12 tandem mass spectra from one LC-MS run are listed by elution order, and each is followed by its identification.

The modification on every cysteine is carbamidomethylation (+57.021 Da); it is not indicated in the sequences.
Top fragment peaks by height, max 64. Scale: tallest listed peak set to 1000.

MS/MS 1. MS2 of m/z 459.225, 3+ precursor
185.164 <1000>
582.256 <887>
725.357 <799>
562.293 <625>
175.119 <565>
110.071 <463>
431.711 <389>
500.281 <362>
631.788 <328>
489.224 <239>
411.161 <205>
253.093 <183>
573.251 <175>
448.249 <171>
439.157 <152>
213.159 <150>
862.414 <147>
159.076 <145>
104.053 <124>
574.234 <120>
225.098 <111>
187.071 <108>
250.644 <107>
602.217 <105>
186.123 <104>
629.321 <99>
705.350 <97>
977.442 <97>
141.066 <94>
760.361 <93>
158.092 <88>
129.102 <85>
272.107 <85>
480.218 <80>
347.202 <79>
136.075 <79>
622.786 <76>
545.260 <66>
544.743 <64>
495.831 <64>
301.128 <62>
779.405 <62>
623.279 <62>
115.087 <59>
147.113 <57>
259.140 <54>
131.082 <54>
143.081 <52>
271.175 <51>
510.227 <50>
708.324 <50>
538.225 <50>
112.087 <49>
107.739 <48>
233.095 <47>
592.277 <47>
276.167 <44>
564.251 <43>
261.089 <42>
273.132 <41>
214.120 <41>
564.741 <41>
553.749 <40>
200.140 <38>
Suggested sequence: IVGEDHYNTATR (confidence 0.99)
Modifications: none; Molecular formula: C58H90N18O21; Calculated monoisotopic mass: 1374.6528 Da; Bonds covered: 11 of 11; Observed mass: 1374.653 Da
Matched peaks: {"175.119": "y1", "276.167": "y2", "347.202": "y3", "448.249": "y4", "562.293": "y5", "725.357": "y6", "862.414": "y7", "431.711": "y7 2+", "977.442": "y8", "489.224": "y8 2+", "553.749": "y9 2+", "582.256": "y10 2+", "631.788": "y11 2+", "213.159": "b2", "158.092": "y1-NH3", "259.140": "y2-NH3", "708.324": "y6-NH3", "480.218": "y8-H2O 2+", "544.743": "y9-H2O 2+", "573.251": "y10-H2O 2+", "622.786": "y11-H2O 2+", "623.279": "y11-NH3 2+", "592.277": "b11-H2O 2+", "185.164": "a2", "159.076": "internal-GE-CO", "187.071": "internal-GE", "225.098": "internal-DH-CO", "253.093": "internal-DH", "273.132": "internal-HY-CO", "301.128": "internal-HY", "439.157": "internal-GEDH", "110.071": "immonium H", "112.087": "immonium R-NH3", "136.075": "immonium Y"}

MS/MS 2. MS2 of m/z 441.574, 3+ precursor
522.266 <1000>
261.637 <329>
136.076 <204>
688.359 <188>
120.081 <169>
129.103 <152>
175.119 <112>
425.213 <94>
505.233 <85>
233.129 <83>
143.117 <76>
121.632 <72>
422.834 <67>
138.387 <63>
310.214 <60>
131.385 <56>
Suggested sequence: GKGISSSALPYSR (confidence 0.90)
Modifications: none; Molecular formula: C57H95N17O19; Calculated monoisotopic mass: 1321.6990 Da; Bonds covered: 4 of 12; Observed mass: 1321.700 Da
Matched peaks: {"175.119": "y1", "425.213": "y3", "522.266": "y4", "261.637": "y4 2+", "688.359": "b8", "136.076": "immonium Y"}

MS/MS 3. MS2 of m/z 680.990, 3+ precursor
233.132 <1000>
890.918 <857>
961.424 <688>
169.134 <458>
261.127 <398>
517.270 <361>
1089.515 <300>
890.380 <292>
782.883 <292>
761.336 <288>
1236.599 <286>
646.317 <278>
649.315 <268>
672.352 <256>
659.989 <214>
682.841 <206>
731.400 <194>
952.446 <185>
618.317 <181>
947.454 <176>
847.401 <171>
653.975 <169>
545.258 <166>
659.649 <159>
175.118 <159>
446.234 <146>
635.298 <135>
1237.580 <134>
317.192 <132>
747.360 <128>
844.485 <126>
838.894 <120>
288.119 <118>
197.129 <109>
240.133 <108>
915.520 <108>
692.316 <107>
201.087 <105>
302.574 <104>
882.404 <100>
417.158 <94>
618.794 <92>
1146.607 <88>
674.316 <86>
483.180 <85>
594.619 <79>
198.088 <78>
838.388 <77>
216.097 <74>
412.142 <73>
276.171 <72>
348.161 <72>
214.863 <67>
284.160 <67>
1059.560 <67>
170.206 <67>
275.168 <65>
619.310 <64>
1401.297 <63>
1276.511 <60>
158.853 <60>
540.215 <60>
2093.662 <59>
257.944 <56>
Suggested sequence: M(ox)LSEAEKFKAEDEAEAAR (confidence 0.99)
Modifications: oxidation on M1; Molecular formula: C85H137N23O33S; Calculated monoisotopic mass: 2039.9470 Da; Bonds covered: 16 of 17; Observed mass: 2039.948 Da
Matched peaks: {"175.118": "y1", "317.192": "y3", "446.234": "y4", "517.270": "y5", "646.317": "y6", "761.336": "y7", "890.380": "y8", "961.424": "y9", "1089.515": "y10", "545.258": "y10 2+", "1236.599": "y11", "618.794": "y11 2+", "682.841": "y12 2+", "747.360": "y13 2+", "782.883": "y14 2+", "847.401": "y15 2+", "890.918": "y16 2+", "947.454": "y17 2+", "261.127": "b2", "348.161": "b3", "952.446": "b8", "838.388": "y15-H2O 2+", "838.894": "y15-NH3 2+", "882.404": "y16-NH3 2+", "197.129": "b2-CH4SO", "284.160": "b3-CH4SO", "233.132": "a2", "201.087": "internal-EA", "276.171": "internal-KF", "288.119": "internal-SEA", "417.158": "internal-SEAE"}
Probably co-isolated: QSSGSALLTGNAGAK, charge 2, m/z 681.35; its peaks: b2 216.097, y3 275.168, y7 618.317, y8 731.400, y9 844.485, y10 915.520, y13 1146.607

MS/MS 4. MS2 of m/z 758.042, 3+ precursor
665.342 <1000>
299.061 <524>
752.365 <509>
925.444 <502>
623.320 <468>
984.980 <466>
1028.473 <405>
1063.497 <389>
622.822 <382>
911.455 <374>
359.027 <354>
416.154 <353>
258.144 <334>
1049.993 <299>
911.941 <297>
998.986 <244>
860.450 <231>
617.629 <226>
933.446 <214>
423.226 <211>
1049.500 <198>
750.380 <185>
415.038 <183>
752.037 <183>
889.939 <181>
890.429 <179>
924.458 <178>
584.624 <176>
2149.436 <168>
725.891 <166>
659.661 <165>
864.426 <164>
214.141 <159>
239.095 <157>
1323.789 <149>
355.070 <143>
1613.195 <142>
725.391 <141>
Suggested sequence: YDHIIDRDSPRPGQQAFEK (confidence 0.90)
Modifications: none; Molecular formula: C99H150N30O32; Calculated monoisotopic mass: 2271.1032 Da; Bonds covered: 8 of 18; Observed mass: 2271.104 Da
Matched peaks: {"423.226": "y3", "750.380": "y6", "622.822": "y11 2+", "665.342": "y17 3+", "416.154": "b3", "1028.473": "b8", "889.939": "b15 2+", "925.444": "b16 2+", "998.986": "b17 2+", "1063.497": "b18 2+", "258.144": "y2-H2O", "752.037": "p-H2O 3+", "752.365": "p-NH3 3+", "623.320": "y11 2+ M+1"}

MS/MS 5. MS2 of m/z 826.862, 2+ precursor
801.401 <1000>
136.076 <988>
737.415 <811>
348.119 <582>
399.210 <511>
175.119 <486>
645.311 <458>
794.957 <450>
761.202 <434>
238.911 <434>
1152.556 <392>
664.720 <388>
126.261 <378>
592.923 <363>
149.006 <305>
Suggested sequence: DSYADNWGVM(ox)VSHR (confidence 0.90)
Modifications: oxidation on M10; Molecular formula: C70H101N21O24S; Calculated monoisotopic mass: 1651.7049 Da; Bonds covered: 4 of 13; Observed mass: 1651.709 Da
Matched peaks: {"175.119": "y1", "399.210": "y3", "645.311": "y5", "801.401": "y7", "1152.556": "y10-CH4SO", "348.119": "b3-H2O", "136.076": "immonium Y"}

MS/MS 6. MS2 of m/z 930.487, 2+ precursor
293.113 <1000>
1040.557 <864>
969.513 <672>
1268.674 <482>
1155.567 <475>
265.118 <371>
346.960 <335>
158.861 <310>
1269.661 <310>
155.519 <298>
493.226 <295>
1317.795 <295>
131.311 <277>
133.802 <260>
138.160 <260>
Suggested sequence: YEVTVIDAPGHRDFIK (confidence 0.90)
Modifications: none; Molecular formula: C85H130N22O25; Calculated monoisotopic mass: 1858.9577 Da; Bonds covered: 6 of 15; Observed mass: 1858.959 Da
Matched peaks: {"969.513": "y8", "1040.557": "y9", "1155.567": "y10", "1268.674": "y11", "293.113": "b2", "493.226": "b4", "265.118": "a2"}

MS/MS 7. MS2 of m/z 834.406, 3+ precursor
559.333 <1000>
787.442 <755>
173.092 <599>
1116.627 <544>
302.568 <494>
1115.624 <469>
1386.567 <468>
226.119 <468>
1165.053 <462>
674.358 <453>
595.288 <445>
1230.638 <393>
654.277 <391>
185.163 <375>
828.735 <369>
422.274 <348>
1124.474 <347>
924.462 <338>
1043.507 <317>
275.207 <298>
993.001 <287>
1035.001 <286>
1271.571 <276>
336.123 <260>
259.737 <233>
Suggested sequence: ATAGDTHLGGQDFDTNLLDHFKK (confidence 0.99)
Modifications: none; Molecular formula: C109H165N31O37; Calculated monoisotopic mass: 2500.1983 Da; Bonds covered: 12 of 22; Observed mass: 2500.196 Da
Matched peaks: {"275.207": "y2", "422.274": "y3", "559.333": "y4", "674.358": "y5", "787.442": "y6", "1115.624": "y9", "1230.638": "y10", "924.462": "y16 2+", "993.001": "y17 2+", "1043.507": "y18 2+", "1165.053": "y21 2+", "173.092": "b2", "654.277": "b7", "1124.474": "b12", "1271.571": "b13", "1386.567": "b14", "1035.001": "y18-NH3 2+", "226.119": "b3-H2O", "828.735": "p-NH3 3+", "1116.627": "y9 M+1"}

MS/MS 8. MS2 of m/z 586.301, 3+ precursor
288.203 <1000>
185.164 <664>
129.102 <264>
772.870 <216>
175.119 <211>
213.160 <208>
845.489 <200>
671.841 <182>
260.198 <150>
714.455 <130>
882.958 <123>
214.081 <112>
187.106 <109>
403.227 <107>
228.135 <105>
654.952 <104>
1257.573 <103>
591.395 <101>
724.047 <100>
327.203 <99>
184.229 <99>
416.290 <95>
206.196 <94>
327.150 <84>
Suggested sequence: LVSDGTDSHMVLVDLR (confidence 0.90)
Modifications: none; Molecular formula: C74H125N21O26S; Calculated monoisotopic mass: 1755.8825 Da; Bonds covered: 7 of 15; Observed mass: 1755.881 Da
Matched peaks: {"175.119": "y1", "288.203": "y2", "403.227": "y3", "714.455": "y6", "845.489": "y7", "671.841": "y12 2+", "772.870": "y14 2+", "213.160": "b2", "185.164": "a2", "187.106": "internal-VS"}

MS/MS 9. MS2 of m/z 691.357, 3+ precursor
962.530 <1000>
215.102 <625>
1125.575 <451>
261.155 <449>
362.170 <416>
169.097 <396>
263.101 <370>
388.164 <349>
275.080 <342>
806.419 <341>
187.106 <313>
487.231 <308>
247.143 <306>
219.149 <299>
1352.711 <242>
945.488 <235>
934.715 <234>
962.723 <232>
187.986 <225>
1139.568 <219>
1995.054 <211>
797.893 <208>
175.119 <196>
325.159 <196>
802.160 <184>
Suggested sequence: VDFVVCNLYPFKETVNK (confidence 0.90)
Modifications: only the fixed ones; Molecular formula: C96H146N22O27S; Calculated monoisotopic mass: 2071.0448 Da; Bonds covered: 7 of 16; Observed mass: 2071.049 Da
Matched peaks: {"261.155": "y2", "962.530": "y8", "1125.575": "y9", "1352.711": "y11", "806.419": "y13 2+", "215.102": "b2", "362.170": "b3", "945.488": "y8-NH3", "797.893": "b13-NH3 2+", "187.106": "a2", "219.149": "internal-FV-CO", "247.143": "internal-FV", "263.101": "internal-DF", "275.080": "internal-CN", "388.164": "internal-CNL", "487.231": "internal-VCNL"}

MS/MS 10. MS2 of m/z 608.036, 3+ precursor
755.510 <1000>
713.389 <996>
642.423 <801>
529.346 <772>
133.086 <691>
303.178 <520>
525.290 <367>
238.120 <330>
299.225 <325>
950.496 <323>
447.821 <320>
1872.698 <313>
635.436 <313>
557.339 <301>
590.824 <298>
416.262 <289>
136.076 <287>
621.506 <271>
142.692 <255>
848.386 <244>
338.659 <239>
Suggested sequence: VRESLQPGTVLILLAGR (confidence 0.90)
Modifications: none; Molecular formula: C81H144N24O23; Calculated monoisotopic mass: 1821.0836 Da; Bonds covered: 6 of 16; Observed mass: 1821.086 Da
Matched peaks: {"303.178": "y3", "416.262": "y4", "529.346": "y5", "642.423": "y6", "755.510": "y7", "713.389": "b6", "950.496": "b9-H2O", "525.290": "b10-H2O 2+"}

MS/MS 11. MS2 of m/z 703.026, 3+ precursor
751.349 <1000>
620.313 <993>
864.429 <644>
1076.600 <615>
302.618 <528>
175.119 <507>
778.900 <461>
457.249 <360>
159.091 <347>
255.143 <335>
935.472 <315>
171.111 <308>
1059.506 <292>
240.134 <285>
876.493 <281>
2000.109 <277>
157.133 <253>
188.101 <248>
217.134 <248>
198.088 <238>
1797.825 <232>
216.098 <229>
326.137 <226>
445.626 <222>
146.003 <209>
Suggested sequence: VASIGPGGSFGELALMYNAPR (confidence 0.90)
Modifications: none; Molecular formula: C94H147N25O28S; Calculated monoisotopic mass: 2106.0568 Da; Bonds covered: 8 of 20; Observed mass: 2106.056 Da
Matched peaks: {"175.119": "y1", "457.249": "y4", "620.313": "y5", "751.349": "y6", "864.429": "y7", "935.472": "y8", "171.111": "b2", "1059.506": "b12", "255.143": "y2-NH3", "240.134": "b3-H2O"}

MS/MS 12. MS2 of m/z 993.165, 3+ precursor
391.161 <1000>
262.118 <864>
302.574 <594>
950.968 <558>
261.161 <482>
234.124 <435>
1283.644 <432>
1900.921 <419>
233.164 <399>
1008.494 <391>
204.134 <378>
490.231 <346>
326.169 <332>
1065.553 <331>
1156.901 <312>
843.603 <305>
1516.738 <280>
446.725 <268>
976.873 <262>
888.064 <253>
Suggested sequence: NFEVLFLVDPIDEYAFTQLKEFDGK (confidence 0.90)
Modifications: none; Molecular formula: C141H205N29O42; Calculated monoisotopic mass: 2976.4797 Da; Bonds covered: 8 of 24; Observed mass: 2976.473 Da
Matched peaks: {"204.134": "y2", "1065.553": "y9", "1283.644": "y11", "1900.921": "y16", "950.968": "y16 2+", "1008.494": "y17 2+", "262.118": "b2", "391.161": "b3", "490.231": "b4", "234.124": "a2", "233.164": "internal-LF-CO", "261.161": "internal-LF", "326.169": "internal-DPI"}

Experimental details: Sample organism: Aspergillus brasiliensis CBS 101740. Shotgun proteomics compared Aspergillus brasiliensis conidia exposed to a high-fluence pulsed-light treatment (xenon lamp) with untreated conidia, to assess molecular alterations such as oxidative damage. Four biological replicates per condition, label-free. Conditions of this sample: strain: CBS 101740; material: conidia; treatment: pulsed light; dose: 1.24 J/cm2. The protease used was trypsin. Instrument for these spectra: Q Exactive HF.